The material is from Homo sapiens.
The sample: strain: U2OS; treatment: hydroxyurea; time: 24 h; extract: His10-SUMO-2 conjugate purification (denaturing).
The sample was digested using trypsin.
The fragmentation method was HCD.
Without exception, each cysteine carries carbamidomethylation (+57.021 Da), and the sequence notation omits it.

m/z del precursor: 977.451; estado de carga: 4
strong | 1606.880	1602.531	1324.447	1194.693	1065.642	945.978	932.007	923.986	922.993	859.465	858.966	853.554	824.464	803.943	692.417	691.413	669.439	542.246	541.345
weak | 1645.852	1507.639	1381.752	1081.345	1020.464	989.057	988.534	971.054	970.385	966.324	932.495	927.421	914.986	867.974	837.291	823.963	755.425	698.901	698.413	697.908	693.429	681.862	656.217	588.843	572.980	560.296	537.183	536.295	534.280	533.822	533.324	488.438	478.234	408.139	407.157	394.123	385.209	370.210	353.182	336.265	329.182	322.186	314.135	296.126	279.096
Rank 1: YDEEGGGEEDQDYDLSQLQQPDTVEPDAIKPVGIR as its M+1 isotope
Confidence in the match: 70%
Also possible: YDEEGGGEEDQDYDLSQ(deam)LQQPDTVEPDAIKPVGIR [10%]; something unlisted [20%]
Protein: Cadherin-2 (CDH2, P19022) | Location: 773-807
Peak assignments (best match):
* 541.345 = y5
* 669.439 = y6
* 853.554 = y8
* 1065.642 = y10
* 533.324 = y10^2
* 1194.693 = y11
* 697.908 = y13^2
* 755.425 = y14^2
* 1606.880 = y15
* 803.943 = y15^2
* 536.295 = y15^3
* 867.974 = y16^2
* 932.007 = y17^2
* 988.534 = y18^2
* 279.096 = b2
* 408.139 = b3
* 537.183 = b4
* 837.291 = b8
* 966.324 = b9
* 1081.345 = b10
* 1324.447 = b12
* 1602.531 = b14
* 588.843 = y11-H2O^2
* 858.966 = y16-H2O^2
* 859.465 = y16-NH3^2
* 922.993 = y17-H2O^2
* 296.126 = internal PDT-H2O
* 314.135 = internal PDT
* 329.182 = internal LSQ
* 370.210 = internal QLQ
* 394.123 = internal DYD
* 407.157 = internal QDY
* 542.246 = internal PDTVE
* 533.822 = y10^2 M+1
* 698.413 = y13^2 M+1